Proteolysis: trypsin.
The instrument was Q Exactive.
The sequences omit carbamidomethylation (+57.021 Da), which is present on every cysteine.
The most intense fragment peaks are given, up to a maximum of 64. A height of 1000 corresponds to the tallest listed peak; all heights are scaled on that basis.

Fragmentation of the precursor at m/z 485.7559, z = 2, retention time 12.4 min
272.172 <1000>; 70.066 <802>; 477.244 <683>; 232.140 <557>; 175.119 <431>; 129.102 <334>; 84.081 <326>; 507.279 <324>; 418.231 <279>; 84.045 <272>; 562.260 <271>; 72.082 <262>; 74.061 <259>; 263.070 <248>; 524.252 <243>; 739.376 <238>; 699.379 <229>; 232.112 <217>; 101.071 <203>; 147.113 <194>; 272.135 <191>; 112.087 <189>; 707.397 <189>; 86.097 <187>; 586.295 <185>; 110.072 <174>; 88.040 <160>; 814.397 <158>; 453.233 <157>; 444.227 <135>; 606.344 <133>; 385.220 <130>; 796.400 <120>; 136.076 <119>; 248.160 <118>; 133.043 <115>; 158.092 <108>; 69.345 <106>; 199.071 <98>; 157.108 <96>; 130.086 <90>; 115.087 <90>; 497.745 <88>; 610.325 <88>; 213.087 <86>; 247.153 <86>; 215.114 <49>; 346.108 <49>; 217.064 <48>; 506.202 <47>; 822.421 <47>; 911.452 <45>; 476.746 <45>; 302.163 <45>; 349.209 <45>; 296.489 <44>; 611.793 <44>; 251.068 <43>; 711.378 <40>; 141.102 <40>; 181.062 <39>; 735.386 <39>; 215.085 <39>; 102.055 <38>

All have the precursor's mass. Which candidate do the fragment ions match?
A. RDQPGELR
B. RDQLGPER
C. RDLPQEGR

C - RDLPQEGR. Count of matched b and y ions: 5 for A, 5 for B and 10 for C.

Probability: 99%
Marked peaks: imm P 70.066; imm E-H2O 84.045; imm L/I 86.097; imm D 88.040; imm Q 101.071; imm E 102.055; imm R-NH3 112.087; y_1-H2O 157.108; y_1-NH3 158.092; y_1 175.119; y_2-NH3 215.114; y_2 232.140; b_2 272.135; b_3 385.220; p-H2O²⁺ 476.746; p-NH3²⁺ 477.244; y_5 586.295; b_5 610.325; y_6 699.379; a_6 711.378; b_6 739.376; b_7 796.400; y_7 814.397